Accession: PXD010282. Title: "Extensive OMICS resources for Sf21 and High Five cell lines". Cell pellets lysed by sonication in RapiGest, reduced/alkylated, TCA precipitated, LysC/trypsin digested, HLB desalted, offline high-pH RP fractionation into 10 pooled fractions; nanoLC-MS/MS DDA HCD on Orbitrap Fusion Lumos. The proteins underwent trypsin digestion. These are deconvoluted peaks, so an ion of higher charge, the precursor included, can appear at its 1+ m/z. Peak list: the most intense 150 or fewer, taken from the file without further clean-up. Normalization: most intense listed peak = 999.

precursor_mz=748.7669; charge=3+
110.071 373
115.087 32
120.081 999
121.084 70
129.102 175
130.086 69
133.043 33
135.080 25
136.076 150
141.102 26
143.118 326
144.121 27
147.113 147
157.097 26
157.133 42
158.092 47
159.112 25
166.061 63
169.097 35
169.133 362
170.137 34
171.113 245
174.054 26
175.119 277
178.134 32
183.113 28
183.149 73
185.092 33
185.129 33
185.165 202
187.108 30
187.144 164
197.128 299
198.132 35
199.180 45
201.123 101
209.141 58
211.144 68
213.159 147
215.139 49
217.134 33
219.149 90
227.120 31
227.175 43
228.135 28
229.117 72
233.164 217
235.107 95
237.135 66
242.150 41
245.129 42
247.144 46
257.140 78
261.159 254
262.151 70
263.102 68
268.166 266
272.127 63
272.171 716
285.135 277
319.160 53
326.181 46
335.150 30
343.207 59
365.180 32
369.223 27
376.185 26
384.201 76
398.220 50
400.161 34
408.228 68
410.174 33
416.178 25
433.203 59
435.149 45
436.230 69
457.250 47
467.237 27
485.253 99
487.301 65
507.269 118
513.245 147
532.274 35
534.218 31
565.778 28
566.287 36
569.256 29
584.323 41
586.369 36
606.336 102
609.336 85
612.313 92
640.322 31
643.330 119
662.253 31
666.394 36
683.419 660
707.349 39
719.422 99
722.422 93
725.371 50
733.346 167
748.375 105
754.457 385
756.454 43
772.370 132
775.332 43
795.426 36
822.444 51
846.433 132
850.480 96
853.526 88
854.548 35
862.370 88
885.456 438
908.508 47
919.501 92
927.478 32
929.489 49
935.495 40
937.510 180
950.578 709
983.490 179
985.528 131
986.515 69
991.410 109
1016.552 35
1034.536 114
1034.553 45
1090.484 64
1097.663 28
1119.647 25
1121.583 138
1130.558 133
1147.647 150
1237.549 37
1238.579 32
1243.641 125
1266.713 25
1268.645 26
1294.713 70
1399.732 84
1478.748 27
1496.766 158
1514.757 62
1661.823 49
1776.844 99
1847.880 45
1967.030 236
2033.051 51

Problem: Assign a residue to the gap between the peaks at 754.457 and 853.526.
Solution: A residue mass of 99.068, that of valine (V), matches the observed gap of 99.069.

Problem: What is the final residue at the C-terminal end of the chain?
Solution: R = arginine.

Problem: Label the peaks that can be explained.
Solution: {"110.071": "imm(H)", "120.081": "imm(F)", "121.084": "imm(F) 13C", "158.092": "y1-NH3", "175.119": "y1", "185.165": "a2", "213.159": "b2", "268.166": "internal PVA", "369.223": "y7-NH3²⁺", "487.301": "y4", "586.369": "y5", "609.336": "b6", "666.394": "y6-NH3", "683.419": "y6", "722.422": "b7", "754.457": "y7", "850.480": "b8", "853.526": "y8", "919.501": "b9-H2O", "937.510": "b9", "950.578": "y9", "1034.553": "b10", "1119.647": "a11", "1147.647": "b11", "1266.713": "a12", "1294.713": "b12"}

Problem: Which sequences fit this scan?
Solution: LVASTHLQSPLFPVAPVALQR (99%)

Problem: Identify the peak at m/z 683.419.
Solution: m/z 683.419 represents y6, namely the last 6 residues (PVALQR), charge 1+.

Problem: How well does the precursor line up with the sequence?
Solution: Taking 748.7670 as the calculated m/z, the error equals -0.1 ppm.